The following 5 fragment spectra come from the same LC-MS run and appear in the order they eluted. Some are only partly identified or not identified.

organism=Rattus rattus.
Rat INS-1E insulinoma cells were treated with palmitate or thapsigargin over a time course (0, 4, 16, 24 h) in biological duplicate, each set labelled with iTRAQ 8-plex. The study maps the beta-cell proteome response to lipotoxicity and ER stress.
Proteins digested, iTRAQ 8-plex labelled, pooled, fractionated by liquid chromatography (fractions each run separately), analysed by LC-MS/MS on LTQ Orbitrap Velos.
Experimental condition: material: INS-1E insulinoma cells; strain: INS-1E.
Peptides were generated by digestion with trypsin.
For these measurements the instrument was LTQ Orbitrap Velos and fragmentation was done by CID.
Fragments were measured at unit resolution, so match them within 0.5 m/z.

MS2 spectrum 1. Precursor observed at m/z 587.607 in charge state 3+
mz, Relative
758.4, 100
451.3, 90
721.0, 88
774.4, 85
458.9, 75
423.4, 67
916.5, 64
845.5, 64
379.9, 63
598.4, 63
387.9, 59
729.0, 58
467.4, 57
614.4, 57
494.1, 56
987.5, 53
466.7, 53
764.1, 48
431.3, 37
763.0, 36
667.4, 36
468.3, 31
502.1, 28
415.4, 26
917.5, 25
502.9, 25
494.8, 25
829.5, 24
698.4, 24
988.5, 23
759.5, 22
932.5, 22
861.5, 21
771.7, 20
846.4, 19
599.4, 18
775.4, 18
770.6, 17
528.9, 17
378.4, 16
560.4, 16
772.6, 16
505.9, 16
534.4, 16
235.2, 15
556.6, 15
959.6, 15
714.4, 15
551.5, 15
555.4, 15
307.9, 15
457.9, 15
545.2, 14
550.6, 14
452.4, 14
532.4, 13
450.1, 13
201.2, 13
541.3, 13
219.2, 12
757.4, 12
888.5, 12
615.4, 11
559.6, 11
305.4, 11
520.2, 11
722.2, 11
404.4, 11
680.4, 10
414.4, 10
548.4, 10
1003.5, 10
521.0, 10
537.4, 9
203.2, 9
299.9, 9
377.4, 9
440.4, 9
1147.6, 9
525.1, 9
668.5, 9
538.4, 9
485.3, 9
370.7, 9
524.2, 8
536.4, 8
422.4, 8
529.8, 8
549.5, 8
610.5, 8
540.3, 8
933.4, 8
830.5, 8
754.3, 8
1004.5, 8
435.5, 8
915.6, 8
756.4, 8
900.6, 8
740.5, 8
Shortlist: unidentified

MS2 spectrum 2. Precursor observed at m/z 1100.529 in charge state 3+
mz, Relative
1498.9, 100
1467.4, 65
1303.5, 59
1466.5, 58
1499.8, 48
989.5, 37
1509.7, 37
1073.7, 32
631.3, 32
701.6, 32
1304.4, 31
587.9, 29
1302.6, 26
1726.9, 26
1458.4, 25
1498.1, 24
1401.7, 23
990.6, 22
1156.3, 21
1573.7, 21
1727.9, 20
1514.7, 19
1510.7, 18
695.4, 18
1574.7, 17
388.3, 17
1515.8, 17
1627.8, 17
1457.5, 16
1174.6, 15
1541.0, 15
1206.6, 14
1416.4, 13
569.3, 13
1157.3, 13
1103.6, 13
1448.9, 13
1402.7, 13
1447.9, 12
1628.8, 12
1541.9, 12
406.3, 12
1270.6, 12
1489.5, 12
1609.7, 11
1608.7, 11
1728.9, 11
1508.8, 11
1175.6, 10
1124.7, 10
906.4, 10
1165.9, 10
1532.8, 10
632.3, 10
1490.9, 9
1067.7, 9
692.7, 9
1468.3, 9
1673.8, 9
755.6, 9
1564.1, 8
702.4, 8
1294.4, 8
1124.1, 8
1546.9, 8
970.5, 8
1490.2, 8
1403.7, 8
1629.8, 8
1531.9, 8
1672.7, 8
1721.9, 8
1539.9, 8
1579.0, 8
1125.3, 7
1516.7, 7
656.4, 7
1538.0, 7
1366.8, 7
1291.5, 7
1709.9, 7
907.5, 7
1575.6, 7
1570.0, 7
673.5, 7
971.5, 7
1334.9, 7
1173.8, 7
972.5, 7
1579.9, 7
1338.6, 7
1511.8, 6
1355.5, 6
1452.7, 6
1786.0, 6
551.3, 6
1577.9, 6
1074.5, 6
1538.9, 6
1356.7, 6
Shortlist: not identified

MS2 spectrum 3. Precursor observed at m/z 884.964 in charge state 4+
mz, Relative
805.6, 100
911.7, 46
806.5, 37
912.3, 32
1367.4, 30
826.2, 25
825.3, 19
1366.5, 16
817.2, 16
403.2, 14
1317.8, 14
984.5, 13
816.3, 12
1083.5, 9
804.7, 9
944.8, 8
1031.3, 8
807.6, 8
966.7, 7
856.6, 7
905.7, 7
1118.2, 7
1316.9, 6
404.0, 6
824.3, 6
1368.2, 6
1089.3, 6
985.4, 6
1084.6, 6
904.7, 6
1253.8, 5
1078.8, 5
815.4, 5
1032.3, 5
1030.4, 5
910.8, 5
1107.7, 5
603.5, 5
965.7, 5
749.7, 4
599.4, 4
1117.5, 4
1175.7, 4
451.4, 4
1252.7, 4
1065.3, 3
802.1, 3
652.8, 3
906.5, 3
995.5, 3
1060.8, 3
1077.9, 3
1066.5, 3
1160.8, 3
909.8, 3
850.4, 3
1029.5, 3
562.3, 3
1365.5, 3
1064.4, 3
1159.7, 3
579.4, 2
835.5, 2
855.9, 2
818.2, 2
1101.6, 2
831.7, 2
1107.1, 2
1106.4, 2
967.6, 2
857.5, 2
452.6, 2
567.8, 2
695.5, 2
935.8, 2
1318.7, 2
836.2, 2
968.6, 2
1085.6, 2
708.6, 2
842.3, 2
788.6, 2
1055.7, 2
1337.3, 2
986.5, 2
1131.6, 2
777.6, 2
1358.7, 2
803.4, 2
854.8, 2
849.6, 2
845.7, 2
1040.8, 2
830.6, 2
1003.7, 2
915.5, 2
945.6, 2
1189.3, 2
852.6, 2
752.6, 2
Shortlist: no confident match

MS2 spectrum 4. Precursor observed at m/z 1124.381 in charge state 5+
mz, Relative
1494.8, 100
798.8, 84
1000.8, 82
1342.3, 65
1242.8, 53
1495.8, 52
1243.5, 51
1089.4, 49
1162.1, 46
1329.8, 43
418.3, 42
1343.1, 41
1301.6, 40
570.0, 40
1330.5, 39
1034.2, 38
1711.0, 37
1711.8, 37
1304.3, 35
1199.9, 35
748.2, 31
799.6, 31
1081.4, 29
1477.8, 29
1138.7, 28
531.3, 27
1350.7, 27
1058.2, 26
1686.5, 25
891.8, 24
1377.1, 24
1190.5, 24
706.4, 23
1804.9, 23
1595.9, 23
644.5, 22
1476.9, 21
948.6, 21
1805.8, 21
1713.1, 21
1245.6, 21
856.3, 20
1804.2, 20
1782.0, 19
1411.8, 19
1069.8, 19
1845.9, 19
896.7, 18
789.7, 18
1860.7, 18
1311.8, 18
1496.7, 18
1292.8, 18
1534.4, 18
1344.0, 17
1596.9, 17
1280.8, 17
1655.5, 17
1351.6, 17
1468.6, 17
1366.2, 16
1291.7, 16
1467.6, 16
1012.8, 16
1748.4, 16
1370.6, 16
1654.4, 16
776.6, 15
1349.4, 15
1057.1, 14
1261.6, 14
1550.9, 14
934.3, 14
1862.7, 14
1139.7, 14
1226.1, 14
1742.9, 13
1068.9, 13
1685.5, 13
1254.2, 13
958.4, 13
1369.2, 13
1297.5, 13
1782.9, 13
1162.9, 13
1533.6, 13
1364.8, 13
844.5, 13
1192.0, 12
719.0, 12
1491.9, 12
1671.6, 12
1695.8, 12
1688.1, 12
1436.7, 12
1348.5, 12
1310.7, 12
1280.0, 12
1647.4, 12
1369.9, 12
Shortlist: none found

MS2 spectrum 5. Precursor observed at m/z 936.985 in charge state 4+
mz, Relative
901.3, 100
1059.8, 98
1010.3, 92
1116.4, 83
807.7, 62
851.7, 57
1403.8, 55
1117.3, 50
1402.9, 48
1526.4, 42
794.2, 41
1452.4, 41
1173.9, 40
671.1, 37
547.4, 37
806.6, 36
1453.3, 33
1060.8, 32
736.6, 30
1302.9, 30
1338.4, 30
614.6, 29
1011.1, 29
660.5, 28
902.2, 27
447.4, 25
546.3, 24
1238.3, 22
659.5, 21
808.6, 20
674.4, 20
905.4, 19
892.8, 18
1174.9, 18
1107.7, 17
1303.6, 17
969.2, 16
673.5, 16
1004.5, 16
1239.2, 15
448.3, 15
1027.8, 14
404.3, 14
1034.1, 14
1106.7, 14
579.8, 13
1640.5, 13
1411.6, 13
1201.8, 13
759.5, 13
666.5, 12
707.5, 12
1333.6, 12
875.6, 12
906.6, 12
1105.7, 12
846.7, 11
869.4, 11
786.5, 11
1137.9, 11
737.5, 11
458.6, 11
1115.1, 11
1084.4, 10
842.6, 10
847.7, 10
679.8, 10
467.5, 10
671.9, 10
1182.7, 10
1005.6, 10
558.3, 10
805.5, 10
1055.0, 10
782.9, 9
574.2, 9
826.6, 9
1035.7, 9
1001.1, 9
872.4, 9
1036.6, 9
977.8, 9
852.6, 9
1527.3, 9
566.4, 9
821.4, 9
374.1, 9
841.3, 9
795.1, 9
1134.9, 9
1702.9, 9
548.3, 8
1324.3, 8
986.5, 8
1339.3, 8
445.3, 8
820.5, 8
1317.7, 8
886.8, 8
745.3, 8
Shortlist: unidentified